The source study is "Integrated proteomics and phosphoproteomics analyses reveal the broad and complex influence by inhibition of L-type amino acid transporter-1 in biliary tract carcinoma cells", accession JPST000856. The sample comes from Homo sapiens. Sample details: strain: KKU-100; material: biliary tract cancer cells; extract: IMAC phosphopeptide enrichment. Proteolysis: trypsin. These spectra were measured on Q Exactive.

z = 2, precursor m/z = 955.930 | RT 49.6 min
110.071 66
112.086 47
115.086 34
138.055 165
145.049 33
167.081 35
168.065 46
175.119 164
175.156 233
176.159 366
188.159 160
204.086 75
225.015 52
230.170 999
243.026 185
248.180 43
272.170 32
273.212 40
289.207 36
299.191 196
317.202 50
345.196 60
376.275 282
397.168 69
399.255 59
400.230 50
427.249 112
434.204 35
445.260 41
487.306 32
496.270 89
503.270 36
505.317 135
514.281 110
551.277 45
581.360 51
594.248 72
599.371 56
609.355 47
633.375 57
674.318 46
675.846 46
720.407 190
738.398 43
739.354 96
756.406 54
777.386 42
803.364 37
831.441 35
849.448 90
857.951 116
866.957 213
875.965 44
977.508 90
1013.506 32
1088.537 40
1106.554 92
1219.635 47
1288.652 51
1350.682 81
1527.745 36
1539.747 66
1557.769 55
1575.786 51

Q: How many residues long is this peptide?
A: Peptide length = 11 residues.

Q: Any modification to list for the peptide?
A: Yes, a TMT 6/10/11-plex tag on the N-terminus, phosphorylation on S1, phosphorylation on S3 and a TMT 6/10/11-plex tag on K11.

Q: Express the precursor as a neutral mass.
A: From (m/z − 1.00728) × 2 we get 1909.845 Da.

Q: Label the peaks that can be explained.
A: tag ion at 230.170, y1 at 376.275, b1 at 397.168, b2-H3PO4 at 427.249, y2-H2O at 487.306, y2 at 505.317, b3-H3PO4 at 594.248, y3 at 633.375, y4 at 720.407, y5-H2O at 831.441, y5 at 849.448, y6 at 977.508, y7-H2O at 1088.537, y7 at 1106.554, y8 at 1219.635, y9-H3PO4 at 1288.652

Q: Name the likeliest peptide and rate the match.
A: [+229.1629]-S[+79.9663]QS[+79.9663]IEQESQEK[+229.1629] (prob. 0.99)

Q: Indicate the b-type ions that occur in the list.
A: b1.

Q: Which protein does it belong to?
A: Pre-mRNA-splicing factor 38B (PRPF38B, Q5VTL8), residues 527 to 537.